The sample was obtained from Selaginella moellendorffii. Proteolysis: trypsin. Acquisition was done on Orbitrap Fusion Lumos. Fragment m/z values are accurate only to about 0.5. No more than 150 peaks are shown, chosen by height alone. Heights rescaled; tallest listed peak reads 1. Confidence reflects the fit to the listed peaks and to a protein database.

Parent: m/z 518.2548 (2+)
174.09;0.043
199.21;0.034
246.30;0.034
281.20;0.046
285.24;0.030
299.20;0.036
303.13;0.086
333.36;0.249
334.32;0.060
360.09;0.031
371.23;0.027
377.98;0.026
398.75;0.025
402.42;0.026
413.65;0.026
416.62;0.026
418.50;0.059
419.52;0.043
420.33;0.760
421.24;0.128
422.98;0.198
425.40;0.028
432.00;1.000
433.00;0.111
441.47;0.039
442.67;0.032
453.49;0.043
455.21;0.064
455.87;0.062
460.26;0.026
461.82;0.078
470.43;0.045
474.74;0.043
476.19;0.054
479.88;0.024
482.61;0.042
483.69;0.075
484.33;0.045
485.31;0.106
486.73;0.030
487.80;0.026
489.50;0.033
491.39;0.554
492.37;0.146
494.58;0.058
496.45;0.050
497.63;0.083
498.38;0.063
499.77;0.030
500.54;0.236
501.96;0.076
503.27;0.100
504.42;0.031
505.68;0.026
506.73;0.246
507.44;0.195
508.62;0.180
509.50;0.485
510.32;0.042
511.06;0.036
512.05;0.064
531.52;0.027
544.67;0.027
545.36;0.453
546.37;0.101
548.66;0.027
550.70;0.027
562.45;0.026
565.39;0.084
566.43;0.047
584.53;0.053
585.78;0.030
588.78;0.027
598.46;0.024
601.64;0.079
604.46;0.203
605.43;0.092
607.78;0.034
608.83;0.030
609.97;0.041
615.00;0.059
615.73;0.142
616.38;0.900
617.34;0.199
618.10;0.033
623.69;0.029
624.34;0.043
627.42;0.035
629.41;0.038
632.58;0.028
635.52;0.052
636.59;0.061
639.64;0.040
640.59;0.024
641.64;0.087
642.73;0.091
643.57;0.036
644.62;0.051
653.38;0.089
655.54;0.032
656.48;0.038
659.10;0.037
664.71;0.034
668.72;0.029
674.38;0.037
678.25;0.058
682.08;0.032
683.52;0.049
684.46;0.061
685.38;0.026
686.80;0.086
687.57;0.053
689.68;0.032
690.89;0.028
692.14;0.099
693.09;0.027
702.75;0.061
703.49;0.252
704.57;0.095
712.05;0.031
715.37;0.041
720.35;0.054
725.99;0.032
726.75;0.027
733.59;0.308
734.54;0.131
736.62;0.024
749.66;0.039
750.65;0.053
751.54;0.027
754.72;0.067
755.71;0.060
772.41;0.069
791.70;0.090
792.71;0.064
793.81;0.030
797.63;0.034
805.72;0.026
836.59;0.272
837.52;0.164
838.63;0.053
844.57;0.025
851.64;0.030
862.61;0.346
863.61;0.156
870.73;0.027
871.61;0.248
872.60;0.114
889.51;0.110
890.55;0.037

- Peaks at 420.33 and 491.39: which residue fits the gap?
  Here the gap is 71.06, a match for alanine (A) with its residue mass of 71.04.

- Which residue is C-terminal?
  K, lysine.

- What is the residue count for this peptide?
  The peptide is 9 residues long.

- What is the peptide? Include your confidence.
  * (+42.01)-MEEIASSVK - 99%

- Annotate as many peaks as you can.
  246.30  y2
333.36  y3
420.33  y4
491.39  y5
604.46  y6
733.59  y7
862.61  y8
432.00  y8^2
174.09  b1
303.13  b2
545.36  b4
616.38  b5
703.49  b6
889.51  b8
844.57  y8-H2O
285.24  b2-H2O
772.41  b7-H2O
509.50  p-H2O^2
421.24  y4 M+1
492.37  y5 M+1
546.37  b4 M+1
605.43  y6 M+1
617.34  b5 M+1
704.57  b6 M+1
734.54  y7 M+1
863.61  y8 M+1
890.55  b8 M+1